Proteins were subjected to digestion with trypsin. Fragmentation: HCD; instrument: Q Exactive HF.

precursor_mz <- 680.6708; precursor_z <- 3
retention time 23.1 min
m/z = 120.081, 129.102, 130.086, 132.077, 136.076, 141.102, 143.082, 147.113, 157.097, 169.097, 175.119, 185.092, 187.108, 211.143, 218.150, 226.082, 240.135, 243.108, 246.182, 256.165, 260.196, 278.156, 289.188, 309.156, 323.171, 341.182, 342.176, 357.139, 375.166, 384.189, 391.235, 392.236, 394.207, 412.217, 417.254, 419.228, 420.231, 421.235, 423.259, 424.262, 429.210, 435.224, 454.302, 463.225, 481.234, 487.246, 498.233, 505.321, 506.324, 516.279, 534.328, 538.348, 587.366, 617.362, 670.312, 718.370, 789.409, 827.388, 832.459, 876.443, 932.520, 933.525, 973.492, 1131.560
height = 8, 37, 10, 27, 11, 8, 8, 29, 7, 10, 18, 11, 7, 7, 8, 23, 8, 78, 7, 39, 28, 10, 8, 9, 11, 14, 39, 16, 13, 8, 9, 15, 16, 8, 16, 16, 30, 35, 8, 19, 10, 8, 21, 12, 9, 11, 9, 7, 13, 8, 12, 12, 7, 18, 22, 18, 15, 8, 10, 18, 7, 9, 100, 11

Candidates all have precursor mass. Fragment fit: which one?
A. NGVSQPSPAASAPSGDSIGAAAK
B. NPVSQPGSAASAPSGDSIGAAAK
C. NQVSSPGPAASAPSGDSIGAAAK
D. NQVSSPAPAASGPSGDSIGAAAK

Answer: C

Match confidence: confident
Peak annotations: 129.10 y1-H2O, 130.09 y1-NH3, 147.11 y1, 218.15 y2, 226.08 b2-NH3, 240.14 internal-PAA, 243.11 b2, 289.19 y3, 323.17 internal-PGPA, 342.18 b3, 357.14 internal-PSGD, 394.21 internal-PGPAA, 429.21 b4, 487.25 y11²⁺, 498.23 b5-H2O, 617.36 y7, 670.31 b7, 789.41 y9, 876.44 y10, 973.49 y11, 1131.56 y13